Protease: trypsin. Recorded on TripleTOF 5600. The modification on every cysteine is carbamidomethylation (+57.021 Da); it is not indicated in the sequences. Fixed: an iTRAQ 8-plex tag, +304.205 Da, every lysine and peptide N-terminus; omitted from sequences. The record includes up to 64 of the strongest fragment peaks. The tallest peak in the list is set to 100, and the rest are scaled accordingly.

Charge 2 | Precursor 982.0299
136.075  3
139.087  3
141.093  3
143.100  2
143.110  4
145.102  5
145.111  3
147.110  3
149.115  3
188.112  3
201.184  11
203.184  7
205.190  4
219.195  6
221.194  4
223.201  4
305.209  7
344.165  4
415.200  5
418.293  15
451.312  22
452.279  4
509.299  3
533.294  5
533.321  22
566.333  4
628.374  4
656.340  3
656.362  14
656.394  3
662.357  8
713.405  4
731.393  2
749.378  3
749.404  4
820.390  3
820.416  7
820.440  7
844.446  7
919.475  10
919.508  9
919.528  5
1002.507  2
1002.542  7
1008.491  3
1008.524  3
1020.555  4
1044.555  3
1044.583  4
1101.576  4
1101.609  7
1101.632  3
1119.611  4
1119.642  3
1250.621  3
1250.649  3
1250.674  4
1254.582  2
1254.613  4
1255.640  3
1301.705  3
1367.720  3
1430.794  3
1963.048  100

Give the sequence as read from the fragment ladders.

The 2+ precursor at m/z 982.0299 corresponds to a neutral mass of 1962.045 Da.

The y series goes from the C-terminus, and its starting value is water plus a proton (19.018):
y1 451.312: +432.294 = K(+304.21)
y2 566.333: +115.021 = D
y3 713.405: +147.072 = F
y4 844.446: +131.041 = M
y ion 1301.705: +457.259 = residues not identified by this step
MH+ minus the last y ion: 661.35 = residues not identified by this step

Beginning at a proton (1.007), read the b ions from the N-terminus:
b1 418.293: +417.286 = L/I with the terminal +304.21
b2 533.321: +115.028 = D
b3 662.357: +129.036 = E
b4 749.404: +87.047 = S
b5 820.440: +71.036 = A
b6 919.508: +99.068 = V
b7 1020.555: +101.047 = T
b8 1119.611: +99.056 = V
b9 1250.649: +131.038 = M
Beyond the last b ion, up to the whole peptide (MH+, less water): 694.39 = residues not identified by this step

The spectrum matches LDESAVTVMFDK, whose calculated mass is 1962.059 Da. The masses do not tell L from I, so that choice is not read from the ladders.

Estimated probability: 99%
Matched peaks: 451.312 y1, 566.333 y2, 713.405 y3, 844.446 y4, 1044.583 y6, 1301.705 y9, 418.293 b1, 533.321 b2, 662.357 b3, 749.404 b4, 820.440 b5, 919.508 b6, 1020.555 b7, 1119.611 b8, 1250.649 b9, 731.393 b4-H2O, 1002.542 b7-H2O, 1101.609 b8-H2O, 1963.048 p, 305.209 whole tag